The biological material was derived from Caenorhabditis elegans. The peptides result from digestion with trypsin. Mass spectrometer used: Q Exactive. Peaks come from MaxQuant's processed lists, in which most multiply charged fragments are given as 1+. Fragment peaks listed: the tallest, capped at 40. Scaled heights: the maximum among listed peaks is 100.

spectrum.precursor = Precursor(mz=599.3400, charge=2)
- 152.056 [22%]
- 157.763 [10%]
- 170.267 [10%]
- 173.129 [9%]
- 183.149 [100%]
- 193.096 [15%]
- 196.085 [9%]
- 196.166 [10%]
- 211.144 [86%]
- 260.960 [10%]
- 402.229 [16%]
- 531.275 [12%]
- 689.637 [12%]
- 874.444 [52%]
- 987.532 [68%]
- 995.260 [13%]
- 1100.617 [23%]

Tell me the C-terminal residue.
Lysine [K].

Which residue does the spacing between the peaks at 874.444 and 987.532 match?
The gap is 113.088, which matches leucine or isoleucine (L/I), residue mass 113.084.

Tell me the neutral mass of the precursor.
By the relation M = (m/z − 1.00728) × 2, M is 1196.665 Da.

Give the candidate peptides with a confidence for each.
PLLTELETGPK
How sure: confident

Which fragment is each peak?
a2 (183.149) | b2 (211.144) | y4 (402.229) | y5 (531.275) | y8 (874.444) | y9 (987.532) | y10 (1100.617)